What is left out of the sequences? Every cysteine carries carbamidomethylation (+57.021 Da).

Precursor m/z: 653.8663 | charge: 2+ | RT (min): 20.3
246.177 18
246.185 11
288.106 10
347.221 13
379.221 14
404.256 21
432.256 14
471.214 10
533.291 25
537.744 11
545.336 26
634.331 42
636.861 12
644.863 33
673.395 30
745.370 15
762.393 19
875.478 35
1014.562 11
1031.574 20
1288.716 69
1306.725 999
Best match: KFGVLQTGETVK
Probability correct: 0.99
Molecular formula: C59H99N15O18
Matched intensity: 90%
Bonds covered: 7 of 11
Stretches of unproven order: K1-F2, G3-V4, G8-E9, V11-K12
Interpreted peaks:
246.177 18 = unknown
246.185 11 = y2
288.106 10 = unknown
347.221 13 = y3
379.221 14 = b7-NH3^2
404.256 21 = unknown
432.256 14 = b4
471.214 10 = unknown
533.291 25 = y5
537.744 11 = unknown
545.336 26 = b5
634.331 42 = y6
636.861 12 = unknown
644.863 33 = p-H2O^2
673.395 30 = b6
745.370 15 = y7-NH3
762.393 19 = y7
875.478 35 = y8
1014.562 11 = y10-NH3
1031.574 20 = y10
1288.716 69 = unknown
1306.725 999 = p

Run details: The digest was prepared with trypsin.